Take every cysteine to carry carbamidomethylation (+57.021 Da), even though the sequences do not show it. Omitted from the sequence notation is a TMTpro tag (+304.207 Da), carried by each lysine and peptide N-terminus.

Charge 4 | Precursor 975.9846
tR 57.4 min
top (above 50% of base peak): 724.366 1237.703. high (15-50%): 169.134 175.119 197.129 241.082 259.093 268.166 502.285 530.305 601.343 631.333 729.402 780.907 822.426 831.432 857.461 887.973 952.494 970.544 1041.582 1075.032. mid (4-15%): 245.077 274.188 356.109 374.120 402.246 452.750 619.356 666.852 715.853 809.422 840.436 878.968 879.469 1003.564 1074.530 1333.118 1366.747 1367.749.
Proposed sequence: RGNNSAVGSNADLTIEEDEEEEPVALQQAQQVR, probability 0.99
Modifications: only the fixed ones
Elemental formula: C154[13C]7H263N47[15N]2O63
Precursor error: +0.9 ppm
Share of listed intensity explained: 97%
Protein match: Caveolae-associated protein 2 (Cavin2, Q63918)
Position in protein: 355-387
Organism: Mus musculus
Neutral mass: 3899.909 Da
Residues whose order the peaks leave open: R1-A6, G8-N10, E17-D18, P23-V24
Matched peaks: internal-PV-CO = 169.134 | y1 = 175.119 | internal-PV = 197.129 | internal-EE-H2O = 241.082 | internal-ED = 245.077 | internal-EE = 259.093 | internal-PVA = 268.166 | y2 = 274.188 | internal-EED-H2O = 356.109 | internal-EED = 374.120 | y3 = 402.246 | b6^2 = 452.750 | b7^2 = 502.285 | y4 = 530.305 | y5 = 601.343 | y11^2 = 619.356 | b10^2 = 631.333 | b11^2 = 666.852 | b12-NH3^2 = 715.853 | b12^2 = 724.366 | y6 = 729.402 | b13^2 = 780.907 | b14-H2O^2 = 822.426 | b14^2 = 831.432 | y7-NH3 = 840.436 | y7 = 857.461 | b15-H2O^2 = 878.968 | b15-H2O^2 iso1 = 879.469 | b15^2 = 887.973 | b16^2 = 952.494 | y8 = 970.544 | b7 = 1003.564 | y9 = 1041.582 | b18^2 = 1074.530 | b18^2 iso1 = 1075.032 | y11 = 1237.703 | y12 = 1366.747 | y12 iso1 = 1367.749

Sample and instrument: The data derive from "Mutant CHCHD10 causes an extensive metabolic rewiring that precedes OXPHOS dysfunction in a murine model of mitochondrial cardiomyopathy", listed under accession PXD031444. The sample derives from Mus musculus. The sample: material: heart. Digested with trypsin. Precursors were fragmented using HCD; instrument: Orbitrap Fusion Lumos.